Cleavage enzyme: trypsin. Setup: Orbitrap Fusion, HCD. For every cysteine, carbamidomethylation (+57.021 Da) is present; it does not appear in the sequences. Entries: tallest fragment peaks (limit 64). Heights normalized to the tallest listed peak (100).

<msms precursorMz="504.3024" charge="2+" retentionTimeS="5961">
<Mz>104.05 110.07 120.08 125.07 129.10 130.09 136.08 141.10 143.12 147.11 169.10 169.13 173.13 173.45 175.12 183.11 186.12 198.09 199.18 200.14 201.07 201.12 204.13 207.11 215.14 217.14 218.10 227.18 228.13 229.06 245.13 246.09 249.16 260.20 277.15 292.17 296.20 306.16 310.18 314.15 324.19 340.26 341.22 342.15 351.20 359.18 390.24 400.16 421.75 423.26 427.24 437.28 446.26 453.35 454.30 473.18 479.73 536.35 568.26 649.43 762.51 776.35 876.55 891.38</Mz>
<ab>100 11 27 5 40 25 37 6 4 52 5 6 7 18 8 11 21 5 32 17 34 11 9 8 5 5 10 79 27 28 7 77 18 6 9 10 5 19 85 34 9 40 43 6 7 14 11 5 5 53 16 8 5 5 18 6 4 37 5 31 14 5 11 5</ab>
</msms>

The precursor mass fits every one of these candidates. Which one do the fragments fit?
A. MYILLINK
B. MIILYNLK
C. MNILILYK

Answer: C
Tally of matched b and y ions: 2 for A, 4 for B and 9 for C.

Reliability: very high, 99%
Matched peaks: y1 = 147.11 | y2 = 310.18 | y3 = 423.26 | y4 = 536.35 | y5 = 649.43 | y6 = 762.51 | y7 = 876.55 | b2 = 246.09 | b3 = 359.18 | y1-H2O = 129.10 | y1-NH3 = 130.09 | y2-H2O = 292.17 | b2-NH3 = 229.06 | b3-NH3 = 342.15 | a2 = 218.10 | internal IL-CO = 199.18 | internal NI-CO = 200.14 | internal IL = 227.18 | internal NI = 228.13 | internal LY-CO = 249.16 | internal LY = 277.15 | internal ILI = 340.26 | internal NIL = 341.22 | internal ILY = 390.24 | internal ILIL = 453.35 | internal NILI = 454.30 | imm M = 104.05 | imm Y = 136.08